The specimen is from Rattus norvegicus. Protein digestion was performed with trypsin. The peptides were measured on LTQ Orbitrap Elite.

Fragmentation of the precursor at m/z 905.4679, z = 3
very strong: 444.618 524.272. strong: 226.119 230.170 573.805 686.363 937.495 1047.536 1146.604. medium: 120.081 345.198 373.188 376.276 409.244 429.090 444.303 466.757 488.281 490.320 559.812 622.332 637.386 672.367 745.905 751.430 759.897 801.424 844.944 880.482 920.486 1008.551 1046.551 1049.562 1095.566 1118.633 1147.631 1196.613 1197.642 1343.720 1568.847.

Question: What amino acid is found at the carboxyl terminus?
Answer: Lysine (K)

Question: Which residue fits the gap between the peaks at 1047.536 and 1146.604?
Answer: Gap of 99.068 observed, consistent with residue mass 99.068 for valine (V).

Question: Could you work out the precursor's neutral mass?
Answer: 2713.382 Da, which is the difference m/z − 1.00728 multiplied by 3.

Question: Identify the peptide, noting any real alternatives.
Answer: [TMT6plex]-DK[TMT6plex]DDDVPQFTSAGENFNK[TMT6plex]
Match confidence: secure, 99%

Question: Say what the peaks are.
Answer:
120.081  imm F
226.119  internal-PQ
230.170  tag ion
345.198  b1
373.188  internal-PQF
376.276  y1
409.244  b3(2+)
466.757  b4(2+)
490.320  y2
524.272  b5(2+)
573.805  b6(2+)
622.332  b7(2+)
637.386  y3
686.363  b8(2+)
751.430  y4
759.897  b9(2+)
937.495  y6
1047.536  b5
1095.566  y8
1146.604  b6
1196.613  y9

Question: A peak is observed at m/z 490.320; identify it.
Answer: m/z 490.320: y2, the last 2 residues (NK), charge 1+.

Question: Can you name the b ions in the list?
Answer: b1, b3, b4, b5, b6, b7, b8 and b9.

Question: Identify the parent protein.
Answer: Cytosol aminopeptidase (Lap3, Q68FS4), residues 44 to 61.